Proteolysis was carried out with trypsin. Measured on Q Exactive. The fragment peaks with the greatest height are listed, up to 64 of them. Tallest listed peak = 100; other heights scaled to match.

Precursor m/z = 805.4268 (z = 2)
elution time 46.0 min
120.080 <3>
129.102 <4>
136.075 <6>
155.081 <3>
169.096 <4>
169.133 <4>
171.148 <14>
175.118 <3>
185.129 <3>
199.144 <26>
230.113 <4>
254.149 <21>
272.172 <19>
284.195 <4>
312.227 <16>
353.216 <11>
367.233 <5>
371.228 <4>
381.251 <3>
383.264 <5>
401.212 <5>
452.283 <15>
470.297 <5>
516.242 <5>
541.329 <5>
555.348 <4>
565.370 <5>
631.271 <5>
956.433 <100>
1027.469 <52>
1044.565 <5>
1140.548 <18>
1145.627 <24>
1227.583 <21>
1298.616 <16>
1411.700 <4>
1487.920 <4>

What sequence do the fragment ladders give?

For the precursor at m/z 805.4268 in charge state 2+, the neutral mass is 1608.839 Da.

y ladder, starting at 19.018 for water plus a proton, read from the C-terminus:
y1 175.118: +156.100 = R
y2 272.172: +97.054 = P
y3 401.212: +129.040 = E
y4 516.242: +115.030 = D
y5 631.271: +115.029 = D
y 956.433: +325.162 = an unassigned stretch
y 1027.469: +71.036 = A
y 1140.548: +113.079 = L/I
y 1227.583: +87.035 = S
y 1298.616: +71.033 = A
y 1411.700: +113.084 = L/I
From: last y ion; to: whole peptide (MH+); difference: 198.15 = tentatively V + V

b series, N-terminal end first, starting from the mass of a proton (1.007):
b2 199.144: +198.137 = tentatively V + V
b3 312.227: +113.083 = L/I
b4 383.264: +71.037 = A
b5 470.297: +87.033 = S

Sequence with mass gaps: (198.137 Da)LASLA(325.162 Da)DDEPR. Mass does not tell L from I, so L stands for either.

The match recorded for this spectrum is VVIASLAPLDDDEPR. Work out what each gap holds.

The gap of 198.137 is VV, calculated 198.137.
The gap of 325.162 is PLD, calculated 325.164.
Calculated mass 1608.836 Da; observed 1608.839 Da.

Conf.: very high
Matched peaks: y1 +R (175.118) | y2 +P (272.172) | y3 +E (401.212) | y4 +D (516.242) | y5 +D (631.271) | y8 +PLD (956.433) | y9 +A (1027.469) | y10 +L (1140.548) | y11 +S (1227.583) | y12 +A (1298.616) | y13 +I (1411.700) | b2 +VV (199.144) | b3 +I (312.227) | b4 +A (383.264) | b5 +S (470.297) | b5-H2O (452.283) | b6-H2O (565.370) | a2 (171.148) | internal AP (169.096) | internal IA (185.129) | internal VIA (284.195) | internal VIAS (371.228)